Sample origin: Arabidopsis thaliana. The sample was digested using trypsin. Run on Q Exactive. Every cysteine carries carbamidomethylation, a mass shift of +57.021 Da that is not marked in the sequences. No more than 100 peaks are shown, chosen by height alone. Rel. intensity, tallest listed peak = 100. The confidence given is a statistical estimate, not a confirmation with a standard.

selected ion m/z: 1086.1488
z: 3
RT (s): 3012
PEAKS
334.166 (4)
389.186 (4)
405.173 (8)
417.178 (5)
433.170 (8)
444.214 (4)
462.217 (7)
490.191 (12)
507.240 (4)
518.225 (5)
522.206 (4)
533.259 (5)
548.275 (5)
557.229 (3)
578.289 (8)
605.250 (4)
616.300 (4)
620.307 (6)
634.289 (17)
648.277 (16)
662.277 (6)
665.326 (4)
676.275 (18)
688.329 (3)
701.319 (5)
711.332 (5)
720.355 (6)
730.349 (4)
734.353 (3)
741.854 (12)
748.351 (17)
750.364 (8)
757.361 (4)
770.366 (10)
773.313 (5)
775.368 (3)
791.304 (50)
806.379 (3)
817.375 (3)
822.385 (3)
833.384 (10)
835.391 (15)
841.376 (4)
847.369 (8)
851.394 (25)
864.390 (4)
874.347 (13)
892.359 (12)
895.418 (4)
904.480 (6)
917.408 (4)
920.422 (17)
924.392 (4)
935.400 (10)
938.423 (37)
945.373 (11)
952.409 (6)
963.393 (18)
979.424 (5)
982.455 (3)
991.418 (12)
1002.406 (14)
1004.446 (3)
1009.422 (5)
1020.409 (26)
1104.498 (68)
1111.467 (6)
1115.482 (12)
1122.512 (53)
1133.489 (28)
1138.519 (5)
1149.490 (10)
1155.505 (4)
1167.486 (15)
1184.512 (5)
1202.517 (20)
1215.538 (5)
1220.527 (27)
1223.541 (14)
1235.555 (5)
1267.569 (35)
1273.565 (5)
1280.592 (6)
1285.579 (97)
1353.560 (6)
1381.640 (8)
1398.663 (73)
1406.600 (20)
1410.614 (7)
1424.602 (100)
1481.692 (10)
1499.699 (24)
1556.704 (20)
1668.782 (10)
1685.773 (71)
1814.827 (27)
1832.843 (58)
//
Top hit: YLGPFSGESPSYLTGEFPGDYGWDTAGLSAD
Certainty: 99%
Also possible: none found
Mods: none
Chemical formula: C149H202N32O51
Precursor error: +1.5 ppm
Explained intensity: 59%
Bond coverage: 15 of 30
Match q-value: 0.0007
Order not fixed by the main ion series: Y1-F5, G7-E8, P10-S11, P18-D20, Y21-G22, W23-T25, G27-D31
Annotated peaks: y5 at 462.217, y6 +A at 533.259, y9 +WDT at 935.400, y11 +YG at 1155.505, y14 +PGD at 1424.602, b5 at 578.289, b6 +S at 665.326, b8 +GE at 851.394, b9 +S at 938.423, b11 +PS at 1122.512, b12 +Y at 1285.579, b13 +L at 1398.663, b14 +T at 1499.699, b15 +G at 1556.704, b16 +E at 1685.773, b17 +F at 1832.843, y5-H2O at 444.214, y7-H2O at 616.300, y9-H2O at 917.408, y14-H2O at 1406.600, b8-H2O at 833.384, b9-H2O at 920.422, b11-H2O at 1104.498, b12-H2O at 1267.569, b14-H2O at 1481.692, b17-H2O at 1814.827, int(FPGD) at 417.178, int(PGDY) at 433.170, int(PGDYG) at 490.191, int(PFSGE) at 518.225, int(PGDYGW) at 676.275